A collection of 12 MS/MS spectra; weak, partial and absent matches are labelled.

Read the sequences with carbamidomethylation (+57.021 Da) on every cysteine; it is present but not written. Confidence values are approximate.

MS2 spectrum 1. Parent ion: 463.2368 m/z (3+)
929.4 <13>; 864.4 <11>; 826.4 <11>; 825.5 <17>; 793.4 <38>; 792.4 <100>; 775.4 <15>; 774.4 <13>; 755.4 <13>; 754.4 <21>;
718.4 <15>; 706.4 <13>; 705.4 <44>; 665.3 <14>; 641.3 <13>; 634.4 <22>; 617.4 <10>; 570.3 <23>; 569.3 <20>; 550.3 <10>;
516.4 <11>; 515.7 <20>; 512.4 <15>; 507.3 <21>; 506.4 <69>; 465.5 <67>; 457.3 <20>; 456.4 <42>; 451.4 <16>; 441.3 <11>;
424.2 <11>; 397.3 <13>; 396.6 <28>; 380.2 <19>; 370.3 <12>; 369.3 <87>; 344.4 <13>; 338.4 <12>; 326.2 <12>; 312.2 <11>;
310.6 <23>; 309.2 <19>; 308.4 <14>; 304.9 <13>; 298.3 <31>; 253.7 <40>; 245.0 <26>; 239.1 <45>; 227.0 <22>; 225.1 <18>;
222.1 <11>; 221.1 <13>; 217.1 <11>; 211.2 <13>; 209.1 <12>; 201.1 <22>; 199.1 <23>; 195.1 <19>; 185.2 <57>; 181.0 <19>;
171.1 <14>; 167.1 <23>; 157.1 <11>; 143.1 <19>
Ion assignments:
185.2 → y1
298.3 → y2
369.3 → y3
506.4 → y4
253.7 → y4 2+
634.4 → y5
705.4 → y6
792.4 → y7
929.4 → y8
465.5 → y8 2+
245.0 → b2
754.4 → b7
617.4 → y5-NH3
456.4 → y8-H2O 2+
665.3 → b6-H2O
864.4 → b8-H2O
217.1 → a2
370.3 → y3 13C
507.3 → y4 13C
706.4 → y6 13C
755.4 → b7 13C
793.4 → y7 13C
ID: EDITHSAQHALR(+10)
Match probability: 0.99
Formula: C51[13C]6H92N16[15N]4O20; Intensity explained: 52%; Taxon: Homo sapiens

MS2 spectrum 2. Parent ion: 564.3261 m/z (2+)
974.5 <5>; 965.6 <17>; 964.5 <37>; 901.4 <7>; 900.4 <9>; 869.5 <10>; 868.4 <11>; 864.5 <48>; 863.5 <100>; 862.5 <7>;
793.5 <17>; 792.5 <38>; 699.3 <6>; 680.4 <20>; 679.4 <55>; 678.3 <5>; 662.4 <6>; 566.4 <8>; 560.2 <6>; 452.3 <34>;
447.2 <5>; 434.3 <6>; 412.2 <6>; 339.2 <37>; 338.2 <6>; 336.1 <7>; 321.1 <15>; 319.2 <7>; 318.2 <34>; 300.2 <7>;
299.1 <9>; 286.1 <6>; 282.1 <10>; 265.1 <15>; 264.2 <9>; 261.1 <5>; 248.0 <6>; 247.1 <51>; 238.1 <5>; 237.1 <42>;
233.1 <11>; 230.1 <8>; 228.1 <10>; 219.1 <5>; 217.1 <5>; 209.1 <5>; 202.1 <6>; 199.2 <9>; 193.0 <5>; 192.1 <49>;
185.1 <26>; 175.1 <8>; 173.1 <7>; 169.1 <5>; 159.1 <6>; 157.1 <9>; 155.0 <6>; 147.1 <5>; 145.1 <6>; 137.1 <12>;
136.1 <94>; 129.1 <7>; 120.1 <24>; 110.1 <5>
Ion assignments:
185.1 → y1
282.1 → y2
339.2 → y3
452.3 → y4
679.4 → y6
792.5 → y7
863.5 → y8
964.5 → y9
265.1 → b2
336.1 → b3
264.2 → y2-H2O
321.1 → y3-H2O
434.3 → y4-H2O
662.4 → y6-NH3
247.1 → b2-H2O
318.2 → b3-H2O
237.1 → a2
680.4 → y6 13C
793.5 → y7 13C
864.5 → y8 13C
965.6 → y9 13C
ID: YTALNLIGPR(+10)
Match probability: 0.99
Formula: C45[13C]6H84N10[15N]4O14; Intensity explained: 58%; Taxon: Homo sapiens

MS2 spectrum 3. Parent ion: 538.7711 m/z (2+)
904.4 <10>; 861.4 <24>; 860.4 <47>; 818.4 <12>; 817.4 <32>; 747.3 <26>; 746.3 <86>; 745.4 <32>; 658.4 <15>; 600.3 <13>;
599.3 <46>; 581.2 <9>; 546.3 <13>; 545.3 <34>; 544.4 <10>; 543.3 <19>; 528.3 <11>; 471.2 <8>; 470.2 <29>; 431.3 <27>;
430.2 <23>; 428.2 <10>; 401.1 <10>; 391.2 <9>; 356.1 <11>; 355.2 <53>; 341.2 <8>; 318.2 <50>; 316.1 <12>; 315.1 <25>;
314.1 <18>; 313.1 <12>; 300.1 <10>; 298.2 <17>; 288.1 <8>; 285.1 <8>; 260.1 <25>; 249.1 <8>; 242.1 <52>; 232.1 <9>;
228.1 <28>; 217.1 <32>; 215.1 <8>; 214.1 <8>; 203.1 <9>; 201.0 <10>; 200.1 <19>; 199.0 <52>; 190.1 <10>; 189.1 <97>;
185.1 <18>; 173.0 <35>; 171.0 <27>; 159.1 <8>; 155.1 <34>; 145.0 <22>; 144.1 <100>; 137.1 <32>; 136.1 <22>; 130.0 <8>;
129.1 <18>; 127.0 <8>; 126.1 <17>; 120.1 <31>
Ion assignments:
155.1 → y1
318.2 → y2
431.3 → y3
545.3 → y4
658.4 → y5
745.4 → y6
860.4 → y7
217.1 → b2
137.1 → y1-H2O
300.1 → y2-H2O
199.0 → b2-H2O
314.1 → b3-H2O
401.1 → b4-H2O
904.4 → b8-H2O
189.1 → a2
136.1 → immonium Y
546.3 → y4 13C
861.4 → y7 13C
ID: DTDSINLYK(+8)
Match probability: 0.99
Formula: C40[13C]6H73N9[15N]2O18; Intensity explained: 36%; Taxon: Homo sapiens

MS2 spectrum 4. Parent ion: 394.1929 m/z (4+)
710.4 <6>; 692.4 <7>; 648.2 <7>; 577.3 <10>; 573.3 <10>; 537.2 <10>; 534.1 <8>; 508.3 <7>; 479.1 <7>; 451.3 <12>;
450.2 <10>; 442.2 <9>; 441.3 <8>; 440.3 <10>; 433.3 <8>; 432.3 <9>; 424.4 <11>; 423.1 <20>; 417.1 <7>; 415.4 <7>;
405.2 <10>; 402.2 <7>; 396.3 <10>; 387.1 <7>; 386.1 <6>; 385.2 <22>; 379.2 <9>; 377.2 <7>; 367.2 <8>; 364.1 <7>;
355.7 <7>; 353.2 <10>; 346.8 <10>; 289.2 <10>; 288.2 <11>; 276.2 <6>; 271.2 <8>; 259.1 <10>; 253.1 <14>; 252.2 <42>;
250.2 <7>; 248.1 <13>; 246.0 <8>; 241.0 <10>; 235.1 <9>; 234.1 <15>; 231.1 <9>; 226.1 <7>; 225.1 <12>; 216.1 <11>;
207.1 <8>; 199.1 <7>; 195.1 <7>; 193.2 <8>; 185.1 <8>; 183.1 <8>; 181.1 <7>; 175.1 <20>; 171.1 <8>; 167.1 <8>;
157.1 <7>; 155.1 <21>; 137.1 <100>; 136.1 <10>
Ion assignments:
155.1 → y1
252.2 → y2
353.2 → y3
440.3 → y4
577.3 → y5
692.4 → y6
346.8 → y6 2+
250.2 → b2
379.2 → b3
508.3 → b4
377.2 → b6 2+
710.4 → b12 2+
137.1 → y1-H2O
234.1 → y2-H2O
ID: IK(+8)EEMNEDHSTPK(+8)
Match probability: 0.99
Formula: C52[13C]12H104N14[15N]4O25S; Intensity explained: 36%; Taxon: Homo sapiens

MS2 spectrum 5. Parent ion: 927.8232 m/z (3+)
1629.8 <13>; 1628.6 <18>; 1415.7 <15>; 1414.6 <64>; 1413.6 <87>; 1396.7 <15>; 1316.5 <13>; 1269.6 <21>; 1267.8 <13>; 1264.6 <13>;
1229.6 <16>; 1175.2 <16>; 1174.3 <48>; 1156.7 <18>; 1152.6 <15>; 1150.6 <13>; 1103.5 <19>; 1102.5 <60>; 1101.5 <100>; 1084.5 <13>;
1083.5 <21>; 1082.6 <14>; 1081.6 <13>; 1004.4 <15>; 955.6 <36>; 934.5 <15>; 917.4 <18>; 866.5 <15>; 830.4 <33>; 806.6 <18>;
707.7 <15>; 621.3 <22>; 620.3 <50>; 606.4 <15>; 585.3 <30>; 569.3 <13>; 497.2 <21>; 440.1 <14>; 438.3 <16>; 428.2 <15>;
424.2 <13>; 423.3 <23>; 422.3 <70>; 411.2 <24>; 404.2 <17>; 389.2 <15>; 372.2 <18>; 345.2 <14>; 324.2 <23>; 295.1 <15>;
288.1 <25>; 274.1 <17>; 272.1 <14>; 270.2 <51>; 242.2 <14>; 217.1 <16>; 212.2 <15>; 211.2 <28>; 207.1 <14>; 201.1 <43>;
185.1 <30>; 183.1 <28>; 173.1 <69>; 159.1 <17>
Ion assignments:
185.1 → y1
242.2 → y2
620.3 → y6
830.4 → y8
917.4 → y9
1004.4 → y10
1101.5 → y11
1229.6 → y12
1316.5 → y13
1413.6 → y14
955.6 → y19 2+
1174.3 → y23 2+
201.1 → b2
288.1 → b3
1081.6 → b21 2+
1083.5 → y11-H2O
1396.7 → y14-NH3
183.1 → b2-H2O
270.2 → b3-H2O
173.1 → a2
621.3 → y6 13C
1102.5 → y11 13C
1414.6 → y14 13C
ID: SLSFPILNPALSQPSQPSSPLPGSHGR(+10)
Match probability: 0.99
Formula: C117[13C]6H195N31[15N]4O38; Intensity explained: 54%; Taxon: Homo sapiens

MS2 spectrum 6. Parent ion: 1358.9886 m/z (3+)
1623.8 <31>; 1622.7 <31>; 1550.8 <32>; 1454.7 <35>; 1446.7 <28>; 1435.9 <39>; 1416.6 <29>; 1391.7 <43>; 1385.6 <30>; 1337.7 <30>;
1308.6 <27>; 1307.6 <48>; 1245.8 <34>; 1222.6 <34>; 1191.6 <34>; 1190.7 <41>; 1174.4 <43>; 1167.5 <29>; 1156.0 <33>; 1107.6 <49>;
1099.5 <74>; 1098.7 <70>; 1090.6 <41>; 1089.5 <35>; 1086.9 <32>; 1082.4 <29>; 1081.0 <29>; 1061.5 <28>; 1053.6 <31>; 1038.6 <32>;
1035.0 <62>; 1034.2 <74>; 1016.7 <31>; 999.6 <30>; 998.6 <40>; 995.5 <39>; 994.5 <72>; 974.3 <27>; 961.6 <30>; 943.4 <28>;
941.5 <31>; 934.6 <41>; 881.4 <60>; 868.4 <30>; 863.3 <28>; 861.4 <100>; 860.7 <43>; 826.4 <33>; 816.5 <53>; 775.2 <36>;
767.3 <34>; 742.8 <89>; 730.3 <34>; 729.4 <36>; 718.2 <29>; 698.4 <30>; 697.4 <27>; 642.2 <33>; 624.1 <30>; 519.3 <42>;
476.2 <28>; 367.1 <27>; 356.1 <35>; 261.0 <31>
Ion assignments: none made
ID: none found

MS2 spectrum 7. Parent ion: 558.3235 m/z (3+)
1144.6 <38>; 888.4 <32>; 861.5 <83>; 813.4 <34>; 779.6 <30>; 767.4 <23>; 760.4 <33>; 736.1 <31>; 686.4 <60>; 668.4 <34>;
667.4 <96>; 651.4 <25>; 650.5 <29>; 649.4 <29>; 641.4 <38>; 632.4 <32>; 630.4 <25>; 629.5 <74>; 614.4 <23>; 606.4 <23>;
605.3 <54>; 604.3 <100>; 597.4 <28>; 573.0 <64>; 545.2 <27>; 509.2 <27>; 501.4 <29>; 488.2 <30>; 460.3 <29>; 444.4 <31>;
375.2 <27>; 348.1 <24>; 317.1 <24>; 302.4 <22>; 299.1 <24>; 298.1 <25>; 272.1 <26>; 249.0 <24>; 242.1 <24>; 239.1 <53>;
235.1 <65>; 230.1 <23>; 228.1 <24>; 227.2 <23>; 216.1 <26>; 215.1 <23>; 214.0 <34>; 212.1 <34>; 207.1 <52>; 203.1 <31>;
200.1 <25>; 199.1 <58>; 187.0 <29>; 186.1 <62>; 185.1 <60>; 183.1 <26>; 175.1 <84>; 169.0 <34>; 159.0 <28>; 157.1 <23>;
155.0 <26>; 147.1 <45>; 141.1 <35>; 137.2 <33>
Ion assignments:
155.0 → y1
212.1 → y2
667.4 → y7
509.2 → y10 2+
1144.6 → y12
573.0 → y12 2+
629.5 → y13 2+
736.1 → y15 2+
203.1 → b2
317.1 → b3
649.4 → y7-H2O
175.1 → a2
501.4 → a5
668.4 → y7 13C
ID: TTNVLGAVNK(+8)PLSSAGK(+8)
Match probability: 0.99
Formula: C59[13C]12H125N17[15N]4O24; Intensity explained: 26%; Taxon: Homo sapiens

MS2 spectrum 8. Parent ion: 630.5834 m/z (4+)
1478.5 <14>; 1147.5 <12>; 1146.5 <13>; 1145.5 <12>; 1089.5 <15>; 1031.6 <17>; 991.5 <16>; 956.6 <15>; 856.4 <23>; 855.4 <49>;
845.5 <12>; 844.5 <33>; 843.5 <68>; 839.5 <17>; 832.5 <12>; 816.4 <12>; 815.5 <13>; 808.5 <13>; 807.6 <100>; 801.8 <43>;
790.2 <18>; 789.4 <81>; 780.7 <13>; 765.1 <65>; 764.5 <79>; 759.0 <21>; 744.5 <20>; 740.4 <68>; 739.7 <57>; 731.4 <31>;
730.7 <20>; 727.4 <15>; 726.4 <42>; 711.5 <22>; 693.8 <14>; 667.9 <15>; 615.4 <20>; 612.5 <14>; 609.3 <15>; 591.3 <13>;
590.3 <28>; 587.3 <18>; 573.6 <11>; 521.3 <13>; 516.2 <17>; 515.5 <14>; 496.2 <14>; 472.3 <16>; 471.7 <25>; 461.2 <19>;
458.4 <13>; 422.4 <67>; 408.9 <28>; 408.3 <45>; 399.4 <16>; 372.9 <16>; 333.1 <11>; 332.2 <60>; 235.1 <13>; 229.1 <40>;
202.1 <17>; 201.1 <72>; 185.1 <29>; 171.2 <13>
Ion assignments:
185.1 → y1
332.2 → y2
461.2 → y3
590.3 → y4
726.4 → y5
855.4 → y6
991.5 → y7
496.2 → y7 2+
667.9 → y11 2+
711.5 → y12 2+
1478.5 → y13
739.7 → y13 2+
789.4 → y14 2+
1146.5 → y20 2+
764.5 → y20 3+
807.6 → y21 3+
229.1 → b2
609.3 → b5
843.5 → b7
422.4 → b7 2+
521.3 → b9 2+
765.1 → b15 2+
1089.5 → y8-NH3
201.1 → a2
815.5 → a7
727.4 → y5 13C
844.5 → b7 13C
856.4 → y6 13C
ID: VETLR(+10)PHVVGSGGNDK(+8)EK(+8)EEFR(+10)
Match probability: 0.99
Formula: C82[13C]24H171N21[15N]12O36; Intensity explained: 61%; Taxon: Homo sapiens

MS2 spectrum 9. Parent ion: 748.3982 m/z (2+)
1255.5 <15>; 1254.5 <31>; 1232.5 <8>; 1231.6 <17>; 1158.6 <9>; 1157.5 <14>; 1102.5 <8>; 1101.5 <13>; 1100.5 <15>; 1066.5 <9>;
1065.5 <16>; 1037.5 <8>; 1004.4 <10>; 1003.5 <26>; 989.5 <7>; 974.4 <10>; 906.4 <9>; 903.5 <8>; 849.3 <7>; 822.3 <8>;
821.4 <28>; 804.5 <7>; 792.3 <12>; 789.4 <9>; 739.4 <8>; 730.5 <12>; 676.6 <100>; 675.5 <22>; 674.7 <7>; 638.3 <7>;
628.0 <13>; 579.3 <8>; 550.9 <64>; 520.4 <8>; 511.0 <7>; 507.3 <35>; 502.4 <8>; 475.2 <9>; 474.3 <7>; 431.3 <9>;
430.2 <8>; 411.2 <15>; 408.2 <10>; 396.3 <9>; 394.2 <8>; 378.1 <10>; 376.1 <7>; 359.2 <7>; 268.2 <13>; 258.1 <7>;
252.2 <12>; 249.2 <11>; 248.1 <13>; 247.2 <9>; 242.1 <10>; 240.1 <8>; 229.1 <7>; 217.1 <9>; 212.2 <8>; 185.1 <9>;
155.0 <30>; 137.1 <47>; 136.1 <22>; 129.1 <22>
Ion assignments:
155.0 → y1
268.2 → y2
431.3 → y3
675.5 → y5
789.4 → y6
903.5 → y7
974.4 → y8
1102.5 → y9
1231.6 → y10
394.2 → b3
821.4 → b7
411.2 → b7 2+
1065.5 → b9
137.1 → y1-H2O
247.2 → b2-H2O
248.1 → b2-NH3
376.1 → b3-H2O
804.5 → b7-NH3
1037.5 → a9
739.4 → prec-H2O 2+
136.1 → immonium Y
822.3 → b7 13C
1066.5 → b9 13C
1232.5 → y10 13C
ID: K(+8)QEQANNPFYIK(+8)
Match probability: 0.99
Formula: C55[13C]12H102N14[15N]4O20; Intensity explained: 36%; Taxon: Homo sapiens

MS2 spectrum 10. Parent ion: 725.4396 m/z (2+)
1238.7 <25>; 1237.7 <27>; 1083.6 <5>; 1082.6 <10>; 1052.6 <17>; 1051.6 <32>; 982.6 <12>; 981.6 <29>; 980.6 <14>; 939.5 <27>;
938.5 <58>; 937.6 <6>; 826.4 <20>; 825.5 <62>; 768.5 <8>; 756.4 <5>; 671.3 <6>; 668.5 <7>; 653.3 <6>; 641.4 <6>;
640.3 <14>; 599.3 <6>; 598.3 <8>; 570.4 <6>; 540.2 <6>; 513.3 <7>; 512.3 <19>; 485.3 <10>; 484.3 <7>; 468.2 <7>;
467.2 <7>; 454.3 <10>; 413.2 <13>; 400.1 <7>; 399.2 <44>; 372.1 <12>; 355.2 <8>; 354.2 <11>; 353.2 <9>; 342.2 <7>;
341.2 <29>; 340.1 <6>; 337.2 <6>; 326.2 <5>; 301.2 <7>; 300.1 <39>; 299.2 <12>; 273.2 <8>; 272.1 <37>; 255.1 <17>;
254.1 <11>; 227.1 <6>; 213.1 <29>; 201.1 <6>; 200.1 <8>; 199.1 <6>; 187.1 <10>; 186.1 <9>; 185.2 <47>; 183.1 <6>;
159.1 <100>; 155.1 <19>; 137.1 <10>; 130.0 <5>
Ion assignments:
155.1 → y1
254.1 → y2
341.2 → y3
454.3 → y4
640.3 → y5
768.5 → y6
825.5 → y7
413.2 → y7 2+
938.5 → y8
1051.6 → y9
1237.7 → y10
213.1 → b2
399.2 → b3
512.3 → b4
137.1 → y1-H2O
185.2 → a2
484.3 → a4
159.1 → immonium W
400.1 → b3 13C
513.3 → b4 13C
641.4 → y5 13C
826.4 → y7 13C
939.5 → y8 13C
1052.6 → y9 13C
1238.7 → y10 13C
ID: VIWLIGQWISVK(+8)
Match probability: 0.99
Formula: C66[13C]6H112N14[15N]2O15; Intensity explained: 62%; Taxon: Homo sapiens

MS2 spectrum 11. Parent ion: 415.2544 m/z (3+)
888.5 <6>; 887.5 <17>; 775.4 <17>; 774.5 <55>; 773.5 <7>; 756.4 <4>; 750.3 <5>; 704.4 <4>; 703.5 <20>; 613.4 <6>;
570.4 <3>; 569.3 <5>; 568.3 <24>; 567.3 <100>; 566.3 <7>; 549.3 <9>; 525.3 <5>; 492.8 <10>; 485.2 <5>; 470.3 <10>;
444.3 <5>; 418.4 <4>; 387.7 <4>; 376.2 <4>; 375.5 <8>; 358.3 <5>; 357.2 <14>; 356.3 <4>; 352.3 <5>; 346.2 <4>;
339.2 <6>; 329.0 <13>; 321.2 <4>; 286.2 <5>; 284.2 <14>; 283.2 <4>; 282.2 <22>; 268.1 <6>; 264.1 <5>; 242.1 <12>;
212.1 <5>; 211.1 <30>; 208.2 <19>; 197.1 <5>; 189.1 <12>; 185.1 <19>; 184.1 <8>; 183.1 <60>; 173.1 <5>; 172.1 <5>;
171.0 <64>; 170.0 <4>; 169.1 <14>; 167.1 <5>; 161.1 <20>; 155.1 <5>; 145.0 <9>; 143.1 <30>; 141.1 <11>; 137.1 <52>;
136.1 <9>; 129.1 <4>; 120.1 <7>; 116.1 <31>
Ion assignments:
185.1 → y1
286.2 → y2
567.3 → y5
284.2 → y5 2+
703.5 → y6
352.3 → y6 2+
492.8 → y9 2+
329.0 → y9 3+
189.1 → b2
167.1 → y1-H2O
268.1 → y2-H2O
549.3 → y5-H2O
171.0 → b2-H2O
242.1 → b3-H2O
161.1 → a2
357.2 → y3 or b4
470.3 → y4 or b5
774.5 → y7 or b8
887.5 → y8 or b9
568.3 → y5 13C
704.4 → y6 13C
ID: STAPIAK(+8)PLATR(+10)
Match probability: 0.99
Formula: C42[13C]12H96N10[15N]6O16; Intensity explained: 49%; Taxon: Homo sapiens

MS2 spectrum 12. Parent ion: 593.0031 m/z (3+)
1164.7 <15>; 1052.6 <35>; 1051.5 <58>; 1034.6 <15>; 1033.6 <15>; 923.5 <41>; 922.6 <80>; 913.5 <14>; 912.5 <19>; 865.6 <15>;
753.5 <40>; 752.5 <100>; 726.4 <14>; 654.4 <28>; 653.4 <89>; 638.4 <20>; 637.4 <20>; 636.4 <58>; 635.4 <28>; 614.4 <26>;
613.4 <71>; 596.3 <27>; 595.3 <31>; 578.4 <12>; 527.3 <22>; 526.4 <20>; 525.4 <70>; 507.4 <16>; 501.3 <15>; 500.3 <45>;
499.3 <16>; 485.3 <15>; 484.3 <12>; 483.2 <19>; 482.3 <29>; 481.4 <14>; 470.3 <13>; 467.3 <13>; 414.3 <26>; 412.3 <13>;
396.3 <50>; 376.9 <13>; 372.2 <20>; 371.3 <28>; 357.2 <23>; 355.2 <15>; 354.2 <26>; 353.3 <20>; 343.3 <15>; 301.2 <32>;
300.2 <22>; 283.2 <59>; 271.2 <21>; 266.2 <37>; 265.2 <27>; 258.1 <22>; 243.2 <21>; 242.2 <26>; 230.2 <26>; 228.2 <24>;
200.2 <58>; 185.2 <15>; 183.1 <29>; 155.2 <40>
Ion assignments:
155.2 → y1
283.2 → y2
396.3 → y3
525.4 → y4
653.4 → y5
752.5 → y6
376.9 → y6 2+
865.6 → y7
922.6 → y8
1051.5 → y9
1164.7 → y10
200.2 → b2
271.2 → b3
500.3 → b5
613.4 → b6
726.4 → b7
912.5 → b9
265.2 → y2-H2O
266.2 → y2-NH3
507.4 → y4-H2O
635.4 → y5-H2O
636.4 → y5-NH3
1033.6 → y9-H2O
183.1 → b2-NH3
354.2 → b4-H2O
482.3 → b5-H2O
595.3 → b6-H2O
501.3 → b5 13C
614.4 → b6 13C
637.4 → y5-NH3 13C
654.4 → y5 13C
753.5 → y6 13C
923.5 → y8 13C
1052.6 → y9 13C
ID: AQATQLLEGLVQELQK(+8)
Match probability: 0.99
Formula: C71[13C]6H133N19[15N]2O26; Intensity explained: 69%; Taxon: Homo sapiens

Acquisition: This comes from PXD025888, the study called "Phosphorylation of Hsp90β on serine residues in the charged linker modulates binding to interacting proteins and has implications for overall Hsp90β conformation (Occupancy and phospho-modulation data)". Sample organism: Homo sapiens. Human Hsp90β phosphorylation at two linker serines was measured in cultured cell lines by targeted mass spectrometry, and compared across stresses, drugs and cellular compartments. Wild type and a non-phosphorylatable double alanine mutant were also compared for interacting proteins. Data acquired on Orbitrap Fusion. Fragment masses are of low resolution, good to about 0.5 m/z.